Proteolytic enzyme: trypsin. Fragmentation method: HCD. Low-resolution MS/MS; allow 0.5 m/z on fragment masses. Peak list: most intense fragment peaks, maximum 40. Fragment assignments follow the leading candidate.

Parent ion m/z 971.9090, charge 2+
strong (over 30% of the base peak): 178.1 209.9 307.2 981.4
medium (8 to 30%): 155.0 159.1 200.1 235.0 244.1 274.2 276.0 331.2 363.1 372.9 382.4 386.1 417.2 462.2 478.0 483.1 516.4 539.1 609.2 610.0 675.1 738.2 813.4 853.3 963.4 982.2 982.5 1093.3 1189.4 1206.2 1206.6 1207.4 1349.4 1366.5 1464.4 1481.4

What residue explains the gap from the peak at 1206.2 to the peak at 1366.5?
The gap equals 160.3 and corresponds to cysteine (C) with carbamidomethylation, which has a residue mass of 160.0.

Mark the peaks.
274.2 b2-18, 307.2 y2, 363.1 b3, 417.2 y3-18, 462.2 b4, 609.2 y5, 981.4 y8, 1189.4 y10-17, 1206.2 y10, 1349.4 y11-17, 1366.5 y11, 1481.4 y12

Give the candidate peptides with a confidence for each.
KYAVDC(cam)PQPC(cam)DSSQC(cam)K
ID confidence: 0.99

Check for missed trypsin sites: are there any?
1, namely after K1.

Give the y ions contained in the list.
y2, y5, y8, y10, y11 and y12.

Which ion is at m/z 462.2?
m/z 462.2, ion b4, the first 4 residues (KYAV), charge 1+.

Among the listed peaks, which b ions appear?
b3 and b4.